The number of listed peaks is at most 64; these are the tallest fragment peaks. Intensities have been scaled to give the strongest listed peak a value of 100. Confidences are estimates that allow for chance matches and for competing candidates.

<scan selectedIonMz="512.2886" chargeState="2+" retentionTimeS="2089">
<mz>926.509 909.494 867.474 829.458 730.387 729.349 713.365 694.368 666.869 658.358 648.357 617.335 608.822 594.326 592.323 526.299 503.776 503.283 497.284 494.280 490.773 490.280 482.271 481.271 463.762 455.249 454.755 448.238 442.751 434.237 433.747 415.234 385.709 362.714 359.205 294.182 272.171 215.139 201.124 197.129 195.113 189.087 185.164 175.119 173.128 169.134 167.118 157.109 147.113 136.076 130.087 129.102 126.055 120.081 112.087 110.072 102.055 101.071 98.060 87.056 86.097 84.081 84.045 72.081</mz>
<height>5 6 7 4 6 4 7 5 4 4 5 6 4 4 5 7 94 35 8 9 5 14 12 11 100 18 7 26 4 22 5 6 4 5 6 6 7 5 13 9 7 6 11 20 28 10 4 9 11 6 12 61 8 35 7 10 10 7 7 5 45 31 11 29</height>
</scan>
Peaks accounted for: 72.081 [imm(V)], 112.087 [imm(R-NH3)], 157.109 [y1-H2O], 167.118 [a2], 169.134 [int PV-CO], 175.119 [y1], 195.113 [b2], 197.129 [int PV], 272.171 [y2], 294.182 [b3], 359.205 [y3], 415.234 [y8(2+)], 434.237 [b5-H2O], 454.755 [y9-H2O(2+)], 455.249 [y9-NH3(2+)], 463.762 [y9(2+)], 503.283 [p-H2O(2+)], 503.776 [p-NH3(2+)], 648.357 [b7-NH3], 713.365 [y7-NH3], 730.387 [y7], 829.458 [y8], 909.494 [y9-NH3], 926.509 [y9]
Suggested sequence: PPVGTGRSPR
Certainty: 99%
PTMs: none
Chemical formula: C43H74N16O13
Mass error: +0.5 ppm
Backbone bonds with an ion: 6 of 9
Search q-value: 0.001
Protein: Uridine-cytidine kinase-like 1 (Uckl1, Q91YL3)
Position in protein: 49-58
Organism: Mus musculus
Neutral mass: 1022.563 Da
Specificity: one end was not made by the enzyme
Order taken from the database: G4-R7

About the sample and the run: The sample derives from Mus musculus. Sample details: strain: NRAS-mutated mouse melanoma cells; material: cultured melanoma cells; medium: HAM F-12 with 10% fetal bovine serum; extract: anti-ARAF immunoprecipitation, on-bead tryptic digest. The peptides result from digestion with trypsin. Acquired on Q Exactive HF-X with HCD.